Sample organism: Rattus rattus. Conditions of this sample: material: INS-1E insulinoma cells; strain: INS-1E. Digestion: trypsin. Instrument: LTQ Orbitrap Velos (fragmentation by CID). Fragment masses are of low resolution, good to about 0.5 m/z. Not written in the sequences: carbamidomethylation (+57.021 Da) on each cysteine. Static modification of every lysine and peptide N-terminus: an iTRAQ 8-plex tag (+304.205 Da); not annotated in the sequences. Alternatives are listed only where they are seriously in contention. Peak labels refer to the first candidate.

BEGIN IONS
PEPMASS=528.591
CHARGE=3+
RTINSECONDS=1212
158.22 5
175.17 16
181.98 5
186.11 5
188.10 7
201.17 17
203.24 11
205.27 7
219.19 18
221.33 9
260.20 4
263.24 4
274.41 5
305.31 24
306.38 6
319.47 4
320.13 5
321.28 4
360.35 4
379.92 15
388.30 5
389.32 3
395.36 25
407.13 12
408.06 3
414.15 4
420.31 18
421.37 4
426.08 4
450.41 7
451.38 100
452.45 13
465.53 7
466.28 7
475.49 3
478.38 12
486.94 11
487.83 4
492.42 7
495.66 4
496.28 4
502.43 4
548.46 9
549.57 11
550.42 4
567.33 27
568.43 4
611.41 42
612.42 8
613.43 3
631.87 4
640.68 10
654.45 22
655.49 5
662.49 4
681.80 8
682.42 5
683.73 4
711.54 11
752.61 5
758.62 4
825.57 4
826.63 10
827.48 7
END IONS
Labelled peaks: 379.92 is y3++, 420.31 is b1, 421.37 is b1 M+1, 451.38 is y1, 452.45 is y1 M+1, 478.38 is b6-H2O++, 567.33 is b2 or b7++, 611.41 is y2, 612.42 is y2 M+1, 654.45 is b3, 655.49 is b3 M+1, 711.54 is b4
Peptide call: DFSGDM(ox)CK
P(correct): 0.99
Runners-up: none in contention
Elemental formula: C52[13C]14H106N16[15N]2O22S2
Explained intensity: 43%
Cleavages seen: 6 of 7
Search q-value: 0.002
From protein: Nucleolar transcription factor 1 (Ubtf, P25977)
Residues: 62-69
Observed mass: 1582.751 Da